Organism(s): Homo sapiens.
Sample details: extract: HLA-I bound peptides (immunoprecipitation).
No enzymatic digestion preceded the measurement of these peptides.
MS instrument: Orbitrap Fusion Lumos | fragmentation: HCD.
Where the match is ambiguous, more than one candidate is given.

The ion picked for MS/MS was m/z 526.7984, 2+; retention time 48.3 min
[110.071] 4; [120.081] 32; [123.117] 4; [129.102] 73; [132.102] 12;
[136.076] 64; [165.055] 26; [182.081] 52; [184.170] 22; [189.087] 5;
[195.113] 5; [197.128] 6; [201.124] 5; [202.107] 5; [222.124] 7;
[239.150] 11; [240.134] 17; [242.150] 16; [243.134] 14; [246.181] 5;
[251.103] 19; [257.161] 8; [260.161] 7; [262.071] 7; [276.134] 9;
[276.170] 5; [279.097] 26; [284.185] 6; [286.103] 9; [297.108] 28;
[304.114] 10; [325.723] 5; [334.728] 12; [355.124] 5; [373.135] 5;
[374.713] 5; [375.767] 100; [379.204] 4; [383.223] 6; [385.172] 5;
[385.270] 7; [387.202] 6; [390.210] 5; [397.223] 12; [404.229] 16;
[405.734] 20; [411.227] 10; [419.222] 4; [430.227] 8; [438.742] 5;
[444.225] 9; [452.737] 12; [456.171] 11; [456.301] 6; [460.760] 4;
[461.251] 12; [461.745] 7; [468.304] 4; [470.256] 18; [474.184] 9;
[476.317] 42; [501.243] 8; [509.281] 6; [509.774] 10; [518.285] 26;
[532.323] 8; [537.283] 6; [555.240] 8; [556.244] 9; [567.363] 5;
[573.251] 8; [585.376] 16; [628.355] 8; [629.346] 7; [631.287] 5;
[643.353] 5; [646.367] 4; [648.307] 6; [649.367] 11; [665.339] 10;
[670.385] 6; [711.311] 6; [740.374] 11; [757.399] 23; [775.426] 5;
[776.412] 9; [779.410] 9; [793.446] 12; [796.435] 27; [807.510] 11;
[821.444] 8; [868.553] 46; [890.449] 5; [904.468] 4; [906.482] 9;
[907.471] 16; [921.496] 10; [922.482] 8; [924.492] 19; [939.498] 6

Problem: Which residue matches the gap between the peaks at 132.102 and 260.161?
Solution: The interval measures 128.059 and matches glutamine (Q), residue mass 128.059.

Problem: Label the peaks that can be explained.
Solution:
132.102 → y1
260.161 → y2
649.367 → y5
796.435 → y6
924.492 → y7
257.161 → b2
404.229 → b3
532.323 → b4
646.367 → b5
397.223 → b6 2+
921.496 → b7
461.251 → b7 2+
242.150 → y2-H2O
243.134 → y2-NH3
779.410 → y6-NH3
907.471 → y7-NH3
239.150 → b2-H2O
240.134 → b2-NH3
387.202 → b3-NH3
628.355 → b5-H2O
629.346 → b5-NH3
775.426 → b6-H2O
776.412 → b6-NH3
904.468 → b7-NH3
452.737 → b7-NH3 2+
518.285 → precursor-NH3 2+
537.283 → internal FKNF
120.081 → imm. F

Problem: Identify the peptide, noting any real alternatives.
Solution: KQFKNFQI - 99%

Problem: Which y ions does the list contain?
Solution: y1, y2, y5, y6 and y7.

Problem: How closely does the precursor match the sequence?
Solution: A theoretical m/z of 526.7980 puts the error at +0.7 ppm.

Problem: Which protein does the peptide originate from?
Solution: Tyrosine-protein kinase JAK1 (JAK1, P23458), residues 493 to 500.